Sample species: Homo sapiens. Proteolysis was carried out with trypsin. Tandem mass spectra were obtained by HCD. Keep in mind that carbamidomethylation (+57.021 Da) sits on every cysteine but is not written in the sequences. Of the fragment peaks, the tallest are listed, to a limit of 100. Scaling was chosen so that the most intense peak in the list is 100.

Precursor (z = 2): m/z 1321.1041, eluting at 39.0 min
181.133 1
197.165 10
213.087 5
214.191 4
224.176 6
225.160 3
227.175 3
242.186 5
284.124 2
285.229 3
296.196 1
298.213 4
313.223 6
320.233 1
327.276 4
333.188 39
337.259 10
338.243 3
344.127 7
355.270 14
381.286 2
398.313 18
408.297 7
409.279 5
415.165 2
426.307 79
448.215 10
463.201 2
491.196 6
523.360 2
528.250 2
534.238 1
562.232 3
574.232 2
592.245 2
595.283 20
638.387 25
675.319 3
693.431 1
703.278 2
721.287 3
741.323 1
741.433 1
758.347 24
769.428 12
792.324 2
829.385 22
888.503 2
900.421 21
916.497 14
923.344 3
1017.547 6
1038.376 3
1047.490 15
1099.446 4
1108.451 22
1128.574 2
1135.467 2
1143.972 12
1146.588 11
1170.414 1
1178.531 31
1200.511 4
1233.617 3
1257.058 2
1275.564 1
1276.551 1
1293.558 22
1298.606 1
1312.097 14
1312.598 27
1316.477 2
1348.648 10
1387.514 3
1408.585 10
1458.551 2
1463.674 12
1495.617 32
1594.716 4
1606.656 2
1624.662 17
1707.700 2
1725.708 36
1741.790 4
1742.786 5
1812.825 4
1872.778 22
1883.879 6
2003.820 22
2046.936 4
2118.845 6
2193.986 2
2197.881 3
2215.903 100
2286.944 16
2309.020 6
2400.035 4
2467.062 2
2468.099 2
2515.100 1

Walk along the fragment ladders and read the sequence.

The neutral mass is 2640.194 Da for the 2+ precursor at m/z 1321.1041.

Reading the y ions from the C-terminus, with water plus a proton (19.018) as the start:
y ion 333.188: +314.170 = a gap that fits K + W (order open)
y ion 448.215: +115.027 = D
y ion 595.283: +147.068 = F
y ion 758.347: +163.064 = Y
y ion 829.385: +71.038 = A
y ion 900.421: +71.036 = A
y ion 1047.490: +147.069 = F
y ion 1178.531: +131.041 = M
y ion 1293.558: +115.027 = D
y ion 1408.585: +115.027 = D
y ion 1495.617: +87.032 = S
y ion 1624.662: +129.045 = E
y ion 1725.708: +101.046 = T
y ion 1872.778: +147.070 = F
y ion 2003.820: +131.042 = M
y ion 2118.845: +115.025 = D
y ion 2215.903: +97.058 = P
y ion 2286.944: +71.041 = A
y ion 2400.035: +113.091 = L/I
MH+ minus the last y ion: 241.17 = a gap that fits K + L/I (order open)

b series (read from the N-terminus; start 1.007, a proton):
b2 242.186: +241.179 = a gap that fits K + L/I (order open)
b3 355.270: +113.084 = L/I
b4 426.307: +71.037 = A
b5 523.360: +97.053 = P
b6 638.387: +115.027 = D
b7 769.428: +131.041 = M
b8 916.497: +147.069 = F
b9 1017.547: +101.050 = T
b10 1146.588: +129.041 = E
b11 1233.617: +87.029 = S
b12 1348.648: +115.031 = D
b13 1463.674: +115.026 = D
b14 1594.716: +131.042 = M
b15 1741.790: +147.074 = F
b16 1812.825: +71.035 = A
b18 2046.936: +234.111 = a gap that fits A + Y, or F + S, or H + P (order open)
b19 2193.986: +147.050 = F
b20 2309.020: +115.034 = D
What remains between the final b ion and the whole peptide (MH+, less water)? 314.17 = a gap that fits K + W (order open)

So far the sequence reads [241.179 Da]LAPDMFTESDDMFAAYFD[314.170 Da], with masses in place of the unread parts. Each L may be isoleucine.

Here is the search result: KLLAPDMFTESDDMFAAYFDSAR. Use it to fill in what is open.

- KL: calculated 241.179, observed 241.179
- SAR: calculated 314.170, observed 314.170
The whole peptide comes to 2640.188 Da, against 2640.194 measured.

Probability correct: 99%
Annotation: [(213.087, "internal PD"), (214.191, "a2"), (224.176, "b2-H2O"), (225.160, "b2-NH3"), (227.175, "internal LL"), (242.186, "b2"), (284.124, "internal APD"), (298.213, "internal LLA"), (327.276, "a3"), (333.188, "y3"), (337.259, "b3-H2O"), (338.243, "b3-NH3"), (344.127, "internal PDM"), (355.270, "b3"), (398.313, "a4"), (408.297, "b4-H2O"), (409.279, "b4-NH3"), (415.165, "internal APDM"), (426.307, "b4"), (448.215, "y4"), (491.196, "internal PDMF"), (523.360, "b5"), (592.245, "internal PDMFT"), (595.283, "y5"), (638.387, "b6"), (721.287, "internal PDMFTE"), (741.323, "y6-NH3"), (741.433, "a7"), (758.347, "y6"), (769.428, "b7"), (829.385, "y7"), (888.503, "a8"), (900.421, "y8"), (916.497, "b8"), (1017.547, "b9"), (1047.490, "y9"), (1099.446, "y19-H2O++"), (1108.451, "y19++"), (1128.574, "b10-H2O"), (1135.467, "y20-NH3++"), (1143.972, "y20++"), (1146.588, "b10"), (1178.531, "y10"), (1200.511, "y21++"), (1233.617, "b11"), (1257.058, "y22++"), (1293.558, "y11"), (1312.097, "p-H2O++"), (1312.598, "p-NH3++"), (1348.648, "b12"), (1408.585, "y12"), (1463.674, "b13"), (1495.617, "y13"), (1594.716, "b14"), (1606.656, "y14-H2O"), (1624.662, "y14"), (1707.700, "y15-H2O"), (1725.708, "y15"), (1741.790, "b15"), (1742.786, "b15 isotope"), (1812.825, "b16"), (1872.778, "y16"), (2003.820, "y17"), (2046.936, "b18"), (2118.845, "y18"), (2193.986, "b19"), (2197.881, "y19-H2O"), (2215.903, "y19"), (2286.944, "y20"), (2309.020, "b20"), (2400.035, "y21")]